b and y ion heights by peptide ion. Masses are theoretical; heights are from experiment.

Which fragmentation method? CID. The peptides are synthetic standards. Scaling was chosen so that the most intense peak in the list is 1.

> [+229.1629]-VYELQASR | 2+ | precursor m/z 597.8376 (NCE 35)
{175.119, 0.070} (y1), {231.127, 0.060} (y4++), {262.151, 0.040} (y2), {329.239, 0.440} (b1), {333.188, 0.040} (y3)
{461.247, 0.050} (y4), {492.302, 0.230} (b2), {574.331, 0.930} (y5), {621.345, 1.000} (b3), {703.373, 0.160} (y6)
{734.429, 0.350} (b4), {862.487, 0.470} (b5), {866.437, 0.940} (y7), {933.524, 0.280} (b6), {1020.556, 0.260} (b7)

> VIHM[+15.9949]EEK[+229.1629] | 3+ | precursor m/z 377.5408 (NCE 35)
{175.613, 0.030} (b3++), {188.642, 0.010} (y1++), {213.160, 0.070} (b2), {249.131, 0.030} (b4++), {313.652, 0.080} (b5++)
{317.684, 0.010} (y3++), {350.219, 0.250} (b3), {391.202, 0.060} (y4++), {459.731, 1.000} (y5++), {497.254, 0.020} (b4)
{505.318, 0.090} (y2), {516.273, 0.460} (y6++), {626.297, 0.040} (b5), {634.361, 0.020} (y3), {781.396, 0.020} (y4)

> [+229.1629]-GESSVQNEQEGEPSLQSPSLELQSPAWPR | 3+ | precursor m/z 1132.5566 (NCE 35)
{416.234, 0.020} (b2), {458.251, 0.050} (y3), {529.288, 0.010} (y4), {590.298, 0.030} (b4), {598.825, 0.010} (y10++)
{626.341, 0.230} (y5), {642.341, 0.020} (y11++), {689.367, 0.080} (b5), {690.867, 0.070} (y12++), {713.373, 0.290} (y6)
{734.383, 0.120} (y13++), {798.412, 0.050} (y14++), {817.425, 0.080} (b6), {841.432, 0.130} (y7), {854.954, 0.050} (y15++)
{898.471, 0.020} (y16++), {931.468, 0.070} (b7), {946.997, 1.000} (y17++), {954.516, 0.190} (y8), {1011.518, 0.080} (y18++)
{1040.029, 0.040} (y19++), {1060.511, 0.140} (b8), {1083.558, 0.160} (y9), {1104.550, 0.090} (y20++), {1168.579, 0.040} (y21++)
{1188.569, 0.100} (b9), {1196.642, 0.060} (y10), {1233.101, 0.030} (y22++), {1283.674, 0.030} (y11), {1290.122, 0.030} (y23++)
{1317.612, 0.140} (b10), {1354.151, 0.030} (y24++), {1374.633, 0.050} (b11), {1380.727, 0.200} (y12), {1403.686, 0.010} (y25++)
{1447.202, 0.010} (y26++), {1467.759, 0.160} (y13), {1490.718, 0.030} (y27++), {1503.676, 0.790} (b12), {1555.239, 0.050} (y28++)
{1595.818, 0.050} (y14), {1600.729, 0.010} (b13), {1687.761, 0.020} (b14), {1800.845, 0.060} (b15), {1892.986, 0.030} (y17)
{1928.903, 0.080} (b16)

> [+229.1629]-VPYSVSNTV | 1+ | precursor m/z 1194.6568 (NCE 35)
{426.291, 0.020} (b2), {519.277, 0.010} (y5), {589.355, 0.180} (b3), {606.309, 0.030} (y6), {676.387, 0.350} (b4)
{775.455, 0.440} (b5), {862.487, 0.240} (b6), {866.425, 1.000} (y8), {976.530, 0.400} (b7), {1077.578, 0.480} (b8)